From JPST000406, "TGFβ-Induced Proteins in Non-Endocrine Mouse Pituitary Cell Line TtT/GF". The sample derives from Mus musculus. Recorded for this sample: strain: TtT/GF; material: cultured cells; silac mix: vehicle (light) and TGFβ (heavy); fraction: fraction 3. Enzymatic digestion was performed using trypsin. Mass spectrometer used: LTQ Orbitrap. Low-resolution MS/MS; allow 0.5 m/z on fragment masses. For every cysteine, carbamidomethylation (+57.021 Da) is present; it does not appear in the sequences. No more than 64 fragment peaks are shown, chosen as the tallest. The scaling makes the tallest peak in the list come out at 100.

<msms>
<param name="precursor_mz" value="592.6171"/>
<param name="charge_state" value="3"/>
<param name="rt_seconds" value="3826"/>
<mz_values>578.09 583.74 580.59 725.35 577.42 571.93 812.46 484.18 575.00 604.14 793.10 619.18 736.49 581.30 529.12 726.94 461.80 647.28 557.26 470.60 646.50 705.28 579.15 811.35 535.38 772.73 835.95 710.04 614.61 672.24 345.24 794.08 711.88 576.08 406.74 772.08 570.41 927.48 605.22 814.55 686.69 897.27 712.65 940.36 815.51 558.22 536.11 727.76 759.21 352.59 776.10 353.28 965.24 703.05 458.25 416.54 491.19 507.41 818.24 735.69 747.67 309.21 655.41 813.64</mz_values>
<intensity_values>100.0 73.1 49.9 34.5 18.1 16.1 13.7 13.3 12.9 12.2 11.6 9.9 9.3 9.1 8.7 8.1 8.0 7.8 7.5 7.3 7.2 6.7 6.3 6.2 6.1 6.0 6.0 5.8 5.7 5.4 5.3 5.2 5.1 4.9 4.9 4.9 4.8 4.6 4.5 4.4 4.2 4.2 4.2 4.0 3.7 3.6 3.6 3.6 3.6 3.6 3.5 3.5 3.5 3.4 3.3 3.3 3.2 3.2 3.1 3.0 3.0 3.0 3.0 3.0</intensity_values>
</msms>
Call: LTEMETMQSQLMAEK(+6.02) - very high
Mods: a heavy SILAC label on K15 | Chemical formula: C66[13C]6H124N18O27S3 | Explained intensity: 16% | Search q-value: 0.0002 | From protein: Myosin-9 (Myh9, Q8VDD5) | Residues: 868-882 | Precursor neutral mass: 1774.829 Da | Order not shown by the fragments: L1-E5, Q10-L11, M12-K15
Annotation:
y6: 725.35
y7 or b14^2: 812.46
y4: 484.18
b5: 604.14
b10-H2O^2: 581.30
b6: 705.28
y7^2: 406.74
b5 iso1: 605.22
y8: 940.36